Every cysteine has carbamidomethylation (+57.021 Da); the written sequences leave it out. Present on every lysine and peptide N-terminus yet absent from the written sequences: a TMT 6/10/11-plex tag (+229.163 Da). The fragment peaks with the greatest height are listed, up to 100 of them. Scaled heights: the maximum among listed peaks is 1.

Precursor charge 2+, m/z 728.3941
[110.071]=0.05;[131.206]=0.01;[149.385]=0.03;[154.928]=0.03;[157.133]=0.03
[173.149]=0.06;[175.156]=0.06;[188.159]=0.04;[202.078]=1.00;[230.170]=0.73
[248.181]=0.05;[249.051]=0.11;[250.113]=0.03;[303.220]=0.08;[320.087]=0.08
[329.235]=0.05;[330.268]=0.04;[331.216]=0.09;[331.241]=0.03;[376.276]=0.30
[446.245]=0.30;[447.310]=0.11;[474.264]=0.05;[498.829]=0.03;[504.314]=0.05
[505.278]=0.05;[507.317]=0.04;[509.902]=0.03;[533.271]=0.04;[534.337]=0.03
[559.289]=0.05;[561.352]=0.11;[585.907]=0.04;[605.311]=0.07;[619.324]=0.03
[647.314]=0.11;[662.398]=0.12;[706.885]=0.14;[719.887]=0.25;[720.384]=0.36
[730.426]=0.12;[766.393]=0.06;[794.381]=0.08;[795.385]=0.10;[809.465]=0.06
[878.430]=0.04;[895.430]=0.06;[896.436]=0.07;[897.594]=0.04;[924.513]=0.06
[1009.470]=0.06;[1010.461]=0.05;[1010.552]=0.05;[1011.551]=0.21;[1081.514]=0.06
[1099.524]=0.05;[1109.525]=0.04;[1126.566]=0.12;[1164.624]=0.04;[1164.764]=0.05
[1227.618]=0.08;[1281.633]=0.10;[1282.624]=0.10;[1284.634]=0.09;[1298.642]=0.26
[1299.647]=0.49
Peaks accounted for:
y_1 +K: 376.276
y_2 +A: 447.310
y_3 +N: 561.352
y_4 +T: 662.398
y_5 +F: 809.465
y_7 +SN: 1010.552
b_1 +T: 331.216
b_2 +D: 446.245
b_3 +S: 533.271
b_4 +N: 647.314
b_5 +F: 794.381
b_6 +T: 895.430
b_7 +N: 1009.470
a_1: 303.220
a_3: 505.278
a_4: 619.324
a_5: 766.393
precursor-NH3^2: 719.887
whole tag: 230.170
precursor-NH3^2+i: 720.384
Top candidate: TDSNFTNAK
Confidence in the match: firm
Monoisotopic mass: 1454.7771 Da
Share of listed intensity explained: 41%
Backbone bonds with an ion: 8 of 8
Observed mass: 1454.774 Da
Order taken from the database: none

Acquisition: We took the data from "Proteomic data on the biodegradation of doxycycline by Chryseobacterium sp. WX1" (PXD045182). Sample source (organism): Chryseobacterium sp. P567. Digested with trypsin. Data were collected with HCD fragmentation on Orbitrap Exploris 480.